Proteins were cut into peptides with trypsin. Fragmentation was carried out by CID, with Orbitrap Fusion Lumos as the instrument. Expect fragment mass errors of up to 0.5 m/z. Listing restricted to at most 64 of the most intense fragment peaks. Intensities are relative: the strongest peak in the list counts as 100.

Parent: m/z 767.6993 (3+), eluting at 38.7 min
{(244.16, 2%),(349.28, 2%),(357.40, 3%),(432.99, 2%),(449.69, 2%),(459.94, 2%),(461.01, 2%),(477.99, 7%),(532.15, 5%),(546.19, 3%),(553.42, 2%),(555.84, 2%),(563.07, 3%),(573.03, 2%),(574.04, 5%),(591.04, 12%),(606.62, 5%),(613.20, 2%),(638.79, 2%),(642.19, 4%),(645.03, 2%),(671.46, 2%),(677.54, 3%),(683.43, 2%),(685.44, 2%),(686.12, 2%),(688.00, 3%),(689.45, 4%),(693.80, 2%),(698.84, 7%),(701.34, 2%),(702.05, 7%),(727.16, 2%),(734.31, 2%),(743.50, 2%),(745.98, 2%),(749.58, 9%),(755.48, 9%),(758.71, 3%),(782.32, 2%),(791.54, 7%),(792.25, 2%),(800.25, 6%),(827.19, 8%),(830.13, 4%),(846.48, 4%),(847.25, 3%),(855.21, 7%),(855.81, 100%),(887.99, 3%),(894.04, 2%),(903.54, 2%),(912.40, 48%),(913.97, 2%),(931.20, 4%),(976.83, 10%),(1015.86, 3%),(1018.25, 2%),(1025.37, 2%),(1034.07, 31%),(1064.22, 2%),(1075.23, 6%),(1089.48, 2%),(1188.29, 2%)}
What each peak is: 477.99 is b4 | 563.07 is a5 | 573.03 is b5-H2O | 574.04 is b5-NH3 | 591.04 is b5 | 606.62 is y12 2+ | 698.84 is y14 2+ | 727.16 is b15-H2O 2+ | 755.48 is b16-H2O 2+ | 800.25 is b17 2+ | 827.19 is y17 2+ | 830.13 is y8 | 855.81 is y18 2+ | 912.40 is y19 2+ | 931.20 is y9 | 976.83 is y20 2+ | 1034.07 is y21 2+ | 1075.23 is y11
Candidate: YANEIGADAIAHGSTGAGNDQIR (99%)
PTMs: none; Error: -0.9 ppm; Explained intensity: 68%; Bond coverage: 11 of 22; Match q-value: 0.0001; Precursor neutral mass: 2300.076 Da; Stretches of unproven order: Y1-A2, A7-A9, I10-A11, G13-S14, G16-A17, G18-R23